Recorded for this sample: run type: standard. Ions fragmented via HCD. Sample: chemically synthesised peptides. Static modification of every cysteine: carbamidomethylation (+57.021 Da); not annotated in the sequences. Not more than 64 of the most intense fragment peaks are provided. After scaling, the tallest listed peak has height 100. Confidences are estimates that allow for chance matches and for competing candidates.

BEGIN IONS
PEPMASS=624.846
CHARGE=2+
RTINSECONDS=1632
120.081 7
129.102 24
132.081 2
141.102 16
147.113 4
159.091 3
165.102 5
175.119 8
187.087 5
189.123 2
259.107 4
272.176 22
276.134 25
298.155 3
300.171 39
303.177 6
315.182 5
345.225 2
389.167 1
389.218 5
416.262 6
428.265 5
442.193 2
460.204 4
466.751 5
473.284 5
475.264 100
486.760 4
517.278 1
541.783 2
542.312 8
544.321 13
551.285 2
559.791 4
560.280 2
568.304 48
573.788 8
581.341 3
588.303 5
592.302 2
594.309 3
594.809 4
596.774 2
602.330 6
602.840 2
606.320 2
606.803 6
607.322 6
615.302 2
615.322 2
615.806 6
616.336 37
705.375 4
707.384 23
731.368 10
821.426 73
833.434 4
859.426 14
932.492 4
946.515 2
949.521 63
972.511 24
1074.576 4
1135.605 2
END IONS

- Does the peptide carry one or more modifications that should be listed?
  Negative.

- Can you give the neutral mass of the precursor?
  Mass (neutral) 1247.677 Da, computed as (m/z − 1.00728) × 2.

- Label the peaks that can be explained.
  - 175.119: y1
- 303.177: y2
- 416.262: y3
- 544.321: y4
- 707.384: y5
- 821.426: y6
- 949.521: y7
- 475.264: y7²⁺
- 1135.605: y8
- 568.304: y8²⁺
- 300.171: b2
- 428.265: b3
- 542.312: b4
- 705.375: b5
- 833.434: b6
- 946.515: b7
- 1074.576: b8
- 932.492: y7-NH3
- 466.751: y7-NH3²⁺
- 559.791: y8-NH3²⁺
- 272.176: a2
- 616.336: prec-NH3²⁺
- 315.182: int WK
- 159.091: immonium W

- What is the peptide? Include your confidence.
  LWKNYQLQR
ID confidence: secure, 99%

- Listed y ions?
  y1, y2, y3, y4, y5, y6, y7 and y8.

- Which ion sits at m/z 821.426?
  The ion y6 accounts for m/z 821.426: the last 6 residues (NYQLQR), charge 1+.

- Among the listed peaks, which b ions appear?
  b2, b3, b4, b5, b6, b7 and b8.

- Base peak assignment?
  mz=475.264; ion=y7²⁺; description=the last 7 residues (KNYQLQR), charge 2+